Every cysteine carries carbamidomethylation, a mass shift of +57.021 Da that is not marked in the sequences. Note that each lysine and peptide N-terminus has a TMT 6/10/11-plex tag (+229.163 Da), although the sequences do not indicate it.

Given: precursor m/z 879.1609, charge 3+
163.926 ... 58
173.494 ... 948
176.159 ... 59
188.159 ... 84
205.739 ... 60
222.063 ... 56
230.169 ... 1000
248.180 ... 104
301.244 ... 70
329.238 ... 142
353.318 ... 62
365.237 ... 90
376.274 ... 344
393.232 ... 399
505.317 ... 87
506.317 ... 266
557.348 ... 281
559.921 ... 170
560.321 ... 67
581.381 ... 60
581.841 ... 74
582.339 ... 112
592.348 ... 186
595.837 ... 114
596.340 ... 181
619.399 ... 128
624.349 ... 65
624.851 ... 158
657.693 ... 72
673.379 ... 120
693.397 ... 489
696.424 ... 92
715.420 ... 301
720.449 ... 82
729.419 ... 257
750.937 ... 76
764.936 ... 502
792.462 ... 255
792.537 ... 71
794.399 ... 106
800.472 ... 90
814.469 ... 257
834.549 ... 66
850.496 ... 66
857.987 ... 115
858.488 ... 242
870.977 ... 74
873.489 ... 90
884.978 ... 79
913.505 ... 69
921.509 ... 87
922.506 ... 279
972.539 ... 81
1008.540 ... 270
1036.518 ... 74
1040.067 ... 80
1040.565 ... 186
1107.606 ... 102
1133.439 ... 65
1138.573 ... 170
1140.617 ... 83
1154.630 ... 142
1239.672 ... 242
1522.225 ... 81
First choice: VLDRPGPPEGPLAVSEVTSEK
ID confidence: near certain
Alternative assignments: nothing close
Modifications: only the fixed ones | Mass error: -1.0 ppm | Matched intensity: 50% | Backbone bonds with an ion: 14 of 20 | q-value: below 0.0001 | Order not shown by the fragments: L2-D3, R4-G6, P7-E9, P11-L12
Peaks accounted for:
230.169  whole tag
764.936  b13²⁺
693.397  y4
376.274  y1
557.348  b3
922.506  b16²⁺
1008.540  y7
729.419  b12²⁺
814.469  b14²⁺
792.462  y5
1040.565  y18²⁺ M+1
592.348  y3
329.238  b1
857.987  b15²⁺
595.837  b9²⁺
1107.606  y8
696.424  b4-NH3
873.489  precursor-NH3³⁺
921.509  y6
505.317  y2
1040.067  y18²⁺
884.978  y15²⁺
301.244  a1
850.496  b6-NH3
624.349  b10²⁺

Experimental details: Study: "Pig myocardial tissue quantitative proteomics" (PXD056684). The biological material was derived from Sus scrofa domesticus. Sample conditions: strain: Large White; material: myocardial tissue. Proteolytic enzyme: trypsin. Note that the data were acquired on Orbitrap Fusion with HCD fragmentation.